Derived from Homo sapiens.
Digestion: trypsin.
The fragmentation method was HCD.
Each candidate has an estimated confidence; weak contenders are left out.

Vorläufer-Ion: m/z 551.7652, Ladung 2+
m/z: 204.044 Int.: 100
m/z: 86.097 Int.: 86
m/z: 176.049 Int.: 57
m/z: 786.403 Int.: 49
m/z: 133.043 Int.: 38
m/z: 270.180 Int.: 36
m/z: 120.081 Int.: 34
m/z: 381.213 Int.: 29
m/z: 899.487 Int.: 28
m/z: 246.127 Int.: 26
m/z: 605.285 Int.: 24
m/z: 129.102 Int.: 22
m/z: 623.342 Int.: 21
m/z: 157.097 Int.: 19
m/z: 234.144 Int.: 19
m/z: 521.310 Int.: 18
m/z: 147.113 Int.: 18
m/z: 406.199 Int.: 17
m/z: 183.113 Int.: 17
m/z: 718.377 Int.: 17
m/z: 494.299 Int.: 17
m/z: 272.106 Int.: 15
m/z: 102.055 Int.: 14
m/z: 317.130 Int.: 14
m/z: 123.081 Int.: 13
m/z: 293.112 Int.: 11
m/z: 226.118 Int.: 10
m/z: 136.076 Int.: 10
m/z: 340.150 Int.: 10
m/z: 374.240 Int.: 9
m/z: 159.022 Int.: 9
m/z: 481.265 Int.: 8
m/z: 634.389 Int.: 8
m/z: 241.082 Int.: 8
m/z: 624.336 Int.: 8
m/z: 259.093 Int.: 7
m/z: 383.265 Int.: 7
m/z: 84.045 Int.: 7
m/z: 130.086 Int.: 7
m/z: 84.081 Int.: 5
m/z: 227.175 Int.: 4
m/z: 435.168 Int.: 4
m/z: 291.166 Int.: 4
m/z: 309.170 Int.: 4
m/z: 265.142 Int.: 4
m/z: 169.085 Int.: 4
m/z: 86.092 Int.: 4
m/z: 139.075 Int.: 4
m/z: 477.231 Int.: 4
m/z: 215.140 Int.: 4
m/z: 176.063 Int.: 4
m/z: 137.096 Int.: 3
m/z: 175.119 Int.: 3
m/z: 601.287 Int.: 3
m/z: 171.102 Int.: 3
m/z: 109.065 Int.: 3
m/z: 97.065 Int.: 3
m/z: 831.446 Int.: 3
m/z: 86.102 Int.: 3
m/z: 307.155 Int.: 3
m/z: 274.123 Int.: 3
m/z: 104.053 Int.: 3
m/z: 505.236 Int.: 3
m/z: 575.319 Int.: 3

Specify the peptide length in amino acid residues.
The peptide is 8 residues long.

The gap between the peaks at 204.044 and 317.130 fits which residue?
The gap is 113.086, which matches leucine or isoleucine (L/I), residue mass 113.084.

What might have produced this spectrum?
[+43.0058]-C[+57.0215]IYEIFSK
Confidence: 99%

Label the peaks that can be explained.
  204.044 b1
  86.097 imm. L/I
  176.049 a1
  786.403 y6
  133.043 imm. C(cam)
  120.081 imm. F
  381.213 y3
  899.487 y7
  129.102 y1-H2O
  623.342 y5
  234.144 y2
  147.113 y1
  406.199 internal IYE
  494.299 y4
  102.055 imm. E
  317.130 b2
  293.112 internal YE
  136.076 imm. Y
  84.045 imm. E-H2O
  130.086 y1-NH3
  84.081 imm. K-NH3
  477.231 internal EIFS

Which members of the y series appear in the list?
y1, y2, y3, y4, y5, y6 and y7.

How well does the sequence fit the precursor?
Calculation gives m/z 551.7655, hence an error of -0.6 ppm.